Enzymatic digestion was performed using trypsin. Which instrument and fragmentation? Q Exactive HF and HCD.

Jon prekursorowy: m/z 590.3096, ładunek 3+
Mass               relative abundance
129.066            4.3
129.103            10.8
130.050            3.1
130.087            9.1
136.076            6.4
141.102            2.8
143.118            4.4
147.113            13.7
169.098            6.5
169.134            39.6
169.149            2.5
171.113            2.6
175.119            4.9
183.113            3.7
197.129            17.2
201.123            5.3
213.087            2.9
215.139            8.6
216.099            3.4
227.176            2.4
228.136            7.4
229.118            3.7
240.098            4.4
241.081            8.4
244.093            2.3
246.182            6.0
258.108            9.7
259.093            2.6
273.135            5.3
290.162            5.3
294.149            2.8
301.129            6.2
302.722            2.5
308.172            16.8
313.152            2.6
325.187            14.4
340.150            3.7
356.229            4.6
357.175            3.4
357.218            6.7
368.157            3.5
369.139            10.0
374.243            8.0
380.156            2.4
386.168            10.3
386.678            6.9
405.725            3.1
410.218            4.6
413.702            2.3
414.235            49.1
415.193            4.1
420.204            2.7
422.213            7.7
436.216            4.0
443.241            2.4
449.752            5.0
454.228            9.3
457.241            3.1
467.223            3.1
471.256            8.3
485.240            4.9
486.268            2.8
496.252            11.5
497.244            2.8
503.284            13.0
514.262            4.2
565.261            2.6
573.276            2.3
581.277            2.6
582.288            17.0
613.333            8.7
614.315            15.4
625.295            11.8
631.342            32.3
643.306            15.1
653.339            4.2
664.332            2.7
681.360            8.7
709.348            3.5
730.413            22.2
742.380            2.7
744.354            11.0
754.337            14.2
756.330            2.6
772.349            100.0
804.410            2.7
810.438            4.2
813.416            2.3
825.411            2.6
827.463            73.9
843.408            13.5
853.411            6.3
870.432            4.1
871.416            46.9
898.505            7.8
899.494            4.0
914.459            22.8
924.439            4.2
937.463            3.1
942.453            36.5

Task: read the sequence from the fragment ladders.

Precursor neutral mass is 1767.907 Da (m/z 590.3096, charge state 3+).

Reading the y ions from the C-terminus, with water plus a proton (19.018) as the start:
y1 147.113: +128.095 = K
y2 246.182: +99.069 = V
y3 374.243: +128.061 = Q
y4 503.284: +129.041 = E
y5 631.342: +128.058 = Q
y6 730.413: +99.071 = V
y7 827.463: +97.050 = P
y8 898.505: +71.042 = A
Last y -> MH+ (whole peptide): 870.41 = unidentified residues

b series from the N-terminal end, starting value H+ (1.007):
b2 259.093: +258.086 = a mass that would fit E + E
b3 415.193: +156.100 = R
b4 514.262: +99.069 = V
b5 643.306: +129.044 = E
b6 772.349: +129.043 = E
b7 871.416: +99.067 = V
b8 942.453: +71.037 = A

These steps get as far as [258.086 Da]RVEEVAPVQEQVK, leaving the gaps open.

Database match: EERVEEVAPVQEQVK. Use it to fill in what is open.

EE accounts for the 258.086 gap (calc. 258.085).
Its calculated mass is 1767.900 Da, and the precursor gives 1767.907.

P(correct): 0.99
Peak assignments: 129.103 y(1)-H2O; 130.087 y(1)-NH3; 141.102 int AP-CO; 143.118 int VA-CO; 147.113 y(1); 169.098 int AP; 169.134 int PV-CO; 171.113 int VA; 197.129 int PV; 201.123 int VE-CO; 228.136 int VQ; 229.118 int VE; 240.098 int QE-H2O; 241.081 b(2)-H2O; 246.182 y(2); 258.108 int QE; 259.093 b(2); 313.152 b(5)-H2O++; 325.187 int PVQ; 356.229 y(3)-H2O; 357.175 int VQE; 357.218 y(3)-NH3; 368.157 int QEQ-H2O; 374.243 y(3); 386.168 int QEQ; 386.678 b(6)++; 405.725 y(7)-NH3++; 414.235 y(7)++; 415.193 b(3); 436.216 b(7)++; 449.752 y(8)++; 454.228 int PVQE; 485.240 int VQEQ; 486.268 a(4); 496.252 b(4)-H2O; 503.284 y(4); 514.262 b(4); 582.288 int PVQEQ; 613.333 y(5)-H2O; 614.315 y(5)-NH3; 625.295 b(5)-H2O; 631.342 y(5); 643.306 b(5); 681.360 int PVQEQV; 730.413 y(6); 744.354 a(6); 754.337 b(6)-H2O; 772.349 b(6); 810.438 y(7)-NH3; 827.463 y(7); 853.411 b(7)-H2O; 871.416 b(7); 898.505 y(8); 914.459 a(8); 924.439 b(8)-H2O; 942.453 b(8)